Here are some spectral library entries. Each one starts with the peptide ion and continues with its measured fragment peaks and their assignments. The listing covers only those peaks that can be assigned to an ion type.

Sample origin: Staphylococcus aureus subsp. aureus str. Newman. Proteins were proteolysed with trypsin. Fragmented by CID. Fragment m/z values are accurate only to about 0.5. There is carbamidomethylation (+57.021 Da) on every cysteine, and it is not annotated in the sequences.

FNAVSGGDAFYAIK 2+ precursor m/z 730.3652
moz:262.05 int:0.13 annotation:b2
moz:333.09 int:0.17 annotation:b3
moz:404.26 int:0.05 annotation:a4
moz:432.30 int:0.09 annotation:b4
moz:712.24 int:0.18 annotation:y6
moz:713.06 int:0.06 annotation:y6 13C
moz:721.11 int:0.62 annotation:parent-H2O++
moz:827.50 int:0.12 annotation:y7
moz:884.48 int:0.13 annotation:y8
moz:941.51 int:0.36 annotation:y9
moz:1028.50 int:1.00 annotation:y10
moz:1127.61 int:0.14 annotation:y11
moz:1198.69 int:0.11 annotation:y12
moz:1313.52 int:0.09 annotation:b13
P(correct): 0.99

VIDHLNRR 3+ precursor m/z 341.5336
moz:185.22 int:0.14 annotation:a2
moz:213.12 int:0.05 annotation:b2
moz:308.60 int:0.02 annotation:y7+++
moz:348.31 int:0.15 annotation:y5++
moz:396.93 int:0.05 annotation:y6-H2O++
moz:405.83 int:1.00 annotation:y6++
moz:453.50 int:0.03 annotation:y7-H2O++
moz:462.36 int:0.45 annotation:y7++
P(correct): 0.99